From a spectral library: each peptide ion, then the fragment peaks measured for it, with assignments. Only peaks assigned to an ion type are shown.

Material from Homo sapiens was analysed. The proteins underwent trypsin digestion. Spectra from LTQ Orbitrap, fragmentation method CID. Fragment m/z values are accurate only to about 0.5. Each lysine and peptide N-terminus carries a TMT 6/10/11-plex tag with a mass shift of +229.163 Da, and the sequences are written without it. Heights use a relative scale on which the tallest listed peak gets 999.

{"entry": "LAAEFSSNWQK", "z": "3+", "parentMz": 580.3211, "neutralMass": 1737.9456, "peaks": {"345.8": [120, "y(3)++"],"376.3": [357, "y(1)"],"377.3": [61, "y(1) iso1"],"415.8": [32, "b(6)-H2O++"],"424.9": [83, "b(6)++"],"446.4": [41, "y(5)++"],"459.2": [56, "b(7)-H2O++"],"487.2": [34, "y(2)-NH3"],"504.3": [513, "y(2)"],"505.2": [82, "y(2) iso1"],"614.3": [52, "b(4)"],"618.4": [999, "b(9)++"],"682.4": [112, "b(10)++"],"761.5": [106, "b(5)"],"848.4": [62, "b(6)"],"935.5": [55, "b(7)"],"936.4": [17, "b(7) iso1"],"1049.5": [126, "b(8)"],"1050.5": [78, "b(8) iso1"]}}
Conf.: confident, 99%